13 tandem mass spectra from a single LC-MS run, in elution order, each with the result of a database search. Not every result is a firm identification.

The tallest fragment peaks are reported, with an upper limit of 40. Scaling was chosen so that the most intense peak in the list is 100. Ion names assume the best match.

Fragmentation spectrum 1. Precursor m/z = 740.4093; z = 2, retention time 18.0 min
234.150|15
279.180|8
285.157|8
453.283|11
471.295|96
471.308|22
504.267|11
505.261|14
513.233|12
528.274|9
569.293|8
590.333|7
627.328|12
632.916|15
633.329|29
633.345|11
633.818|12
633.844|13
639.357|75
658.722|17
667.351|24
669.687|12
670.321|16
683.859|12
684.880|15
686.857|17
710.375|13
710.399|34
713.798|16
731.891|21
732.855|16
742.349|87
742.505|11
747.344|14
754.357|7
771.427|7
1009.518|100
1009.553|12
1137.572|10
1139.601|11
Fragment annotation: 639.36 (y6), 710.40 (y7 +A), 1009.52 (y9 +PW[Oxidation]), 505.26 (y9^2), 1137.57 (y10 +Q), 569.29 (y10^2), 633.35 (y11^2 +K), 683.86 (y12^2 +T), 471.30 (b4), 453.28 (b4-18), 731.89 (prec-17^2), 633.84 (y11^2+i)
Hits:
1) ITKQPW[Oxidation]APPQAAR (confidence 0.70)
2) ITKQP[Oxidation]WAPPQAAR (confidence 0.05)
The fragments leave the site open.

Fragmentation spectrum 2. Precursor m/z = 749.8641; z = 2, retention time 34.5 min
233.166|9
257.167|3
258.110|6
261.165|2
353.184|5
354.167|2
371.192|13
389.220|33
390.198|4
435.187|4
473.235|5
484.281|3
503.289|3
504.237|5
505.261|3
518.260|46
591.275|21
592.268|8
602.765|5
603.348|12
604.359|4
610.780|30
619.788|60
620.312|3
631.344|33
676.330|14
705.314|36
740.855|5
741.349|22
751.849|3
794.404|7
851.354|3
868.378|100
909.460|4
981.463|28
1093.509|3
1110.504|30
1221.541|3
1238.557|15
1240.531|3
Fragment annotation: 390.20 (y3 +S[Formyl]QK), 504.24 (y4 +N), 591.28 (y5 +S), 705.31 (y6 +N), 868.38 (y7 +Y), 981.46 (y8 +I), 1110.50 (y9 +E), 1238.56 (y10 +Q), 619.79 (y10^2), 676.33 (y11^2 +L), 389.22 (b3 +FLQ), 518.26 (b4 +E), 631.34 (b5 +I), 794.40 (b6 +Y), 851.35 (y7-17), 1221.54 (y10-17), 610.78 (y10-18^2), 233.17 (a2), 603.35 (a5), 740.86 (prec-18^2), 741.35 (prec-17^2), 258.11 (int(QE)), 353.18 (int(LQE-18)), 371.19 (int(LQE))
Hits:
1) FLQEIYNSNS[Formyl]QK (confidence 0.85)
Calculated monoisotopic mass: 1497.7100 Da | Precursor error: +2.4 ppm

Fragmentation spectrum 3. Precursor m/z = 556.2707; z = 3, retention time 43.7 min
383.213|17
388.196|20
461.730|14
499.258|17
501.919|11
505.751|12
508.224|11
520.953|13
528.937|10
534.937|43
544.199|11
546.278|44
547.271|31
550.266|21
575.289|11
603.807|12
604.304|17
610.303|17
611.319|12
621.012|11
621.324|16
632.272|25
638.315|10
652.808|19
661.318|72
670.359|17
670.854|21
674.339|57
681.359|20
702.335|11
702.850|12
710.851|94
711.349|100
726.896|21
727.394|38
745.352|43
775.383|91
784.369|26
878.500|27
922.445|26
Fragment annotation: 383.21 (y3 +AHR), 546.28 (y4 +Y), 674.34 (y5 +Q), 775.38 (y6 +T), 388.20 (y6^2), 922.45 (y7 +F), 461.73 (y7^2), 575.29 (y9^2 +NL), 603.81 (y10^2 +G), 661.32 (y11^2 +N[Deamidated]), 710.85 (y12^2 +V), 784.37 (y13^2 +M[Oxidation]), 632.27 (b6), 745.35 (b7 +L), 652.81 (y11-17^2), 702.34 (y12-17^2), 681.36 (b7-64), 534.94 (prec-64^3), 550.27 (prec-18^3), 604.30 (y10^2+i), 711.35 (y12^2+i)
Hits:
1) VM[Oxidation]VN[Deamidated]GNLFTQYAHR (confidence 0.95)
Calculated monoisotopic mass: 1665.7933 Da | Precursor error: -1.8 ppm

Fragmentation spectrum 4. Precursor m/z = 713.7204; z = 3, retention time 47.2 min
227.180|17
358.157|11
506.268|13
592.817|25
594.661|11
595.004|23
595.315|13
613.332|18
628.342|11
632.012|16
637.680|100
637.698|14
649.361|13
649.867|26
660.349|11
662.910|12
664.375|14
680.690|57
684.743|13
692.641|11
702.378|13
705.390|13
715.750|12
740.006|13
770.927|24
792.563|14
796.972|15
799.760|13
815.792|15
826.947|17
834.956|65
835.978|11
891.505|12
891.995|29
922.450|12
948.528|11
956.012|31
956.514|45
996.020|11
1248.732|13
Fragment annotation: 592.82 (y10^2), 649.36 (y11^2 +L), 770.93 (y13^2 +DK), 834.96 (y14^2 +Q), 891.51 (y15^2 +L), 594.66 (y15^3), 956.01 (y16^2 +E), 637.68 (y16^3), 680.69 (y17^3 +Q[Deamidated]), 358.16 (b3 +VQ[Deamidated]E), 956.51 (y16^2+i)
Hits:
1) VQ[Deamidated]ELQDKLSPLAQELRDR (confidence 0.85)
Calculated monoisotopic mass: 2138.1331 Da | Precursor error: +2.9 ppm

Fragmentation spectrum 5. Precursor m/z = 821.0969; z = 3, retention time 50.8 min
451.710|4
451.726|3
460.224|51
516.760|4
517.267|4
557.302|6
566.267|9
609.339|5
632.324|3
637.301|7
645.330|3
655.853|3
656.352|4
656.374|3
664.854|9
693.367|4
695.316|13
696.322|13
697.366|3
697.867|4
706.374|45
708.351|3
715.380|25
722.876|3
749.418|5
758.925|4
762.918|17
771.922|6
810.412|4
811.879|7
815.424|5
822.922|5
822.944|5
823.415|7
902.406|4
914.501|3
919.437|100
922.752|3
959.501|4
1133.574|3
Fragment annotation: 566.27 (y4), 637.30 (y5 +A), 708.35 (y6 +A), 919.44 (y8 +PN), 460.22 (y8^2), 516.76 (y9^2 +L), 1133.57 (y10 +T), 959.50 (y17^2), 557.30 (b10^2), 664.85 (b12^2 +SQ), 715.38 (b13^2 +T), 771.92 (b14^2 +L), 902.41 (y8-17), 451.71 (y8-17^2), 722.88 (y13-17^2), 655.85 (b12-18^2), 656.35 (b12-17^2), 706.37 (b13-18^2), 762.92 (b14-18^2), 815.42 (prec-17^3)
Hits:
1) IN[Deamidated]LTTNKVDLSQTLPNAAYNNR (confidence 0.70)
2) INLTTN[Deamidated]KVDLSQTLPNAAYNNR (confidence 0.10)
3) INLTTNKVDLSQ[Deamidated]TLPNAAYNNR (confidence 0.05)
The fragments leave the site open.

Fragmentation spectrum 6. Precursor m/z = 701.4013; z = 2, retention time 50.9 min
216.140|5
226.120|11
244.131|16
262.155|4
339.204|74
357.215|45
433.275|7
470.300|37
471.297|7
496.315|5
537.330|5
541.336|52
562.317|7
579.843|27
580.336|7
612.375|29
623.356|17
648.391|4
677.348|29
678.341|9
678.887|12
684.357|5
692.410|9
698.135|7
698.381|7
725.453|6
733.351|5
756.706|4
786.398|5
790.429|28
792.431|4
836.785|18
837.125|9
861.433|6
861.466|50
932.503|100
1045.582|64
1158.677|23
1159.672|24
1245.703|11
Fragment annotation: 433.28 (y4), 562.32 (y5 +E), 677.35 (y6 +D), 790.43 (y7 +I), 861.47 (y8 +A), 932.50 (y9 +A), 1045.58 (y10 +L), 1158.68 (y11 +I), 579.84 (y11^2), 1245.70 (y12 +S), 623.36 (y12^2), 244.13 (b2 +[Carbamidomethyl]-VS), 357.22 (b3 +I), 470.30 (b4 +L), 541.34 (b5 +A), 612.38 (b6 +A), 725.45 (b7 +I), 226.12 (b2-18), 339.20 (b3-18), 1159.67 (y11+i)
Hits:
1) [Carbamidomethyl]-VSILAAIDEASKK (confidence 0.90)
Calculated monoisotopic mass: 1400.7875 Da | Precursor error: +0.4 ppm

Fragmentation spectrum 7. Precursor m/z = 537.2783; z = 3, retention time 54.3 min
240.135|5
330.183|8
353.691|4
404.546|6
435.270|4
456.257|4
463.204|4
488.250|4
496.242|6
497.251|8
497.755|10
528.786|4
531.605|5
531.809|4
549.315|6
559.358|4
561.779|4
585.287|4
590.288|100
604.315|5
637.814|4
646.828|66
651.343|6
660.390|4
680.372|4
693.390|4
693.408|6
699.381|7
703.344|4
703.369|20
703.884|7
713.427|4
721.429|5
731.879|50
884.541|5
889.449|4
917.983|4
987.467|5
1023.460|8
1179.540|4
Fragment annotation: 435.27 (y3 +FLR), 497.25 (y8^2), 561.78 (y9^2 +E), 590.29 (y10^2 +G), 646.83 (y11^2 +L), 703.37 (y12^2 +L), 731.88 (y13^2 +G), 488.25 (y8-18^2), 637.81 (y11-18^2), 531.61 (prec-17^3), 497.76 (y8^2+i)
Hits:
1) FGLLGEDGEKT[Formyl]FLR (confidence 0.85)
Calculated monoisotopic mass: 1608.8148 Da | Precursor error: -1.1 ppm

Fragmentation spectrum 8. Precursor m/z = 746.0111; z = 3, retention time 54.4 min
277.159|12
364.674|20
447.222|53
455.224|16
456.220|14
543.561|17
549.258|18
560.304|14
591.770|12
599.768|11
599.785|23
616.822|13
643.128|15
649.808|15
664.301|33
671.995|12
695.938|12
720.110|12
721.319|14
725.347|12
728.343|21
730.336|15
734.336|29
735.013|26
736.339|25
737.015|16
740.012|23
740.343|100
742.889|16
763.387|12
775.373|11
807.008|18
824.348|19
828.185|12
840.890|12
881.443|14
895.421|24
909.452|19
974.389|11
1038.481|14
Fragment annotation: 447.22 (y4), 560.30 (y5 +L), 909.45 (y7 +FW[Oxidation]), 455.22 (y7^2), 1038.48 (y8 +E), 728.34 (b7), 364.67 (b7^2), 549.26 (b11^2), 599.79 (b12^2 +T), 664.30 (b13^2 +E), 895.42 (b16^2 +FW[Oxidation]L), 740.01 (prec-18^3), 740.34 (prec-17^3)
Hits:
1) EGFGHLSPTGNTEFW[Oxidation]LGNEK (confidence 0.40)

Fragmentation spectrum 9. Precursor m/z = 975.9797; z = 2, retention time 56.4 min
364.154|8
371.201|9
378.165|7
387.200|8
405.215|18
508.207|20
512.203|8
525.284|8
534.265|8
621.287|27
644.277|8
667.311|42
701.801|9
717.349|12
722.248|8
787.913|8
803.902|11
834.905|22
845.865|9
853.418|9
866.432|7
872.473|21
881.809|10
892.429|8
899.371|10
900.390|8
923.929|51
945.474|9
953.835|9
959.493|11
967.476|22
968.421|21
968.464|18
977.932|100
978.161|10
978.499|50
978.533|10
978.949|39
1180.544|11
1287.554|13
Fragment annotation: none made
Hits: unassigned

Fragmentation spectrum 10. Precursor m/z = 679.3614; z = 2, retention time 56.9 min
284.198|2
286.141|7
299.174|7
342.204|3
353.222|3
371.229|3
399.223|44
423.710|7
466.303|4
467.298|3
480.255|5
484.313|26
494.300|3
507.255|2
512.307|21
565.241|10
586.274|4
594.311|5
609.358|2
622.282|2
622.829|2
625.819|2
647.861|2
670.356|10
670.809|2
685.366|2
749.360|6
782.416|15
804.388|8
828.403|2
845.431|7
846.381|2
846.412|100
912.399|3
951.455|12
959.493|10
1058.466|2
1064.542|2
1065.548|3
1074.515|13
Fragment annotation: 565.24 (y4), 749.36 (y6 +AL), 846.41 (y7 +P), 423.71 (y7^2), 959.49 (y8 +L), 480.26 (y8^2), 1074.52 (y9 +D), 594.31 (y10^2 +L), 622.83 (y11^2 +G), 284.20 (b3 +IGL), 399.22 (b4 +D), 512.31 (b5 +L), 609.36 (b6 +P), 685.37 (y6-64), 782.42 (y7-64), 494.30 (b5-18), 371.23 (a4), 484.31 (a5), 670.36 (prec-18^2), 286.14 (int(GLD)), 299.17 (int(ALN)), 342.20 (int(LDL))
Hits:
1) IGLDLPALNM[Oxidation]Q[Deamidated]R (confidence 0.60)
2) IGLDLPALN[Deamidated]M[Oxidation]QR (confidence 0.40)
The fragments leave the site open.

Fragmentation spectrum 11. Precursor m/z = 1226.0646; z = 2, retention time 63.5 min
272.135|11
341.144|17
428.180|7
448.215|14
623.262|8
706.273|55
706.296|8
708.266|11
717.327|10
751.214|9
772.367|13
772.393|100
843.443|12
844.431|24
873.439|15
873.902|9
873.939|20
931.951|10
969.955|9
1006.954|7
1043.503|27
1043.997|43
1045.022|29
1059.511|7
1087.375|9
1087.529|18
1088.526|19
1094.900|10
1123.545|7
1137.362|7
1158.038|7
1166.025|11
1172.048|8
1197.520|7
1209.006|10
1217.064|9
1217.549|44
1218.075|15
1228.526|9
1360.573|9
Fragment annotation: 448.22 (y4), 772.39 (y7 +PLN), 843.44 (y8 +A), 873.44 (y16^2), 1043.50 (y19^2 +PQD), 706.27 (b6), 1217.06 (prec-18^2), 1217.55 (prec-17^2), 341.14 (int(PQD)), 428.18 (int(SPQD)), 873.94 (y16^2+i), 1044.00 (y19^2+i)
Hits:
1) DYSPQDP[Oxidation]GNGLYWVAPLNTDGR (confidence 0.20)
2) DYSPQDPGNGLYW[Oxidation]VAPLNTDGR (confidence 0.15)
The fragments leave the site open.

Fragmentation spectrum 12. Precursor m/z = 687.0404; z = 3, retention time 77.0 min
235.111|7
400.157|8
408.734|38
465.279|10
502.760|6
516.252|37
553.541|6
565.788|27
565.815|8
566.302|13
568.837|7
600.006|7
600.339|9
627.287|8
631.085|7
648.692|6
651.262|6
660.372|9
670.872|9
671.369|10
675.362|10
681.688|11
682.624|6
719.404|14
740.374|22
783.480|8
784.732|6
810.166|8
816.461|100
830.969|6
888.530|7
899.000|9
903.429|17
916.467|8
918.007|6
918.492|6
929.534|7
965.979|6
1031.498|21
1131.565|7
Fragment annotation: 719.40 (y5), 816.46 (y6 +P), 408.73 (y6^2), 929.53 (y7 +L), 465.28 (y7^2), 660.37 (y10^2 +YQV), 899.00 (y14^2), 648.69 (y15^3 +F), 400.16 (b3 +DFH), 627.29 (b5 +IN), 740.37 (b6 +L), 903.43 (b7 +Y), 1031.50 (b8 +Q), 516.25 (b8^2), 565.79 (b9^2 +V), 235.11 (a2)
Hits:
1) DFHINLYQVLPW[Oxidation]LKEK (confidence 0.40)

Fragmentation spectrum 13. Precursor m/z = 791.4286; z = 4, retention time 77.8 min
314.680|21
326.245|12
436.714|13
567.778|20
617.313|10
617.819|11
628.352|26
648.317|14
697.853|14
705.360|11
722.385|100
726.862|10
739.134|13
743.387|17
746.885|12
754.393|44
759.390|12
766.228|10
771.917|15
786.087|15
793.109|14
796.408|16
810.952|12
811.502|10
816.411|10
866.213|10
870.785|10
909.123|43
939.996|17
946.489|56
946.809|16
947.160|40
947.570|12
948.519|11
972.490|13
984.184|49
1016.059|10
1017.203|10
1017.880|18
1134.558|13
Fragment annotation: 628.35 (y5), 314.68 (y5^2), 743.39 (y6 +D), 436.71 (y7^2 +E), 1134.56 (y9 +YV), 567.78 (y9^2), 617.31 (y10^2 +V), 722.39 (y12^2 +PL), 771.92 (y13^2 +V), 946.49 (y24^3), 984.18 (y25^3 +L), 1017.20 (y26^3 +V), 326.25 (b3 +IVL), 754.39 (b13^2), 617.82 (y10^2+i)
Hits:
1) IVLLDESFHPLNELVPLVYVEDPK[Carbamidomethyl]GNR (confidence 0.35)

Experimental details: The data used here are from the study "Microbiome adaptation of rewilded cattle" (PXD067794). Source organism: Bos taurus. The study examines the gut microbiome of a herd of rewilded cattle foraging on forest plants, grasses and seaweeds, using metagenomics, metaproteomics and plant DNA sequencing. Faecal samples from one collection period were analysed by metaproteomics to see which forages are digested and how microbial functions look. Digestion protease: trypsin. The measurements were made on timsTOF Pro.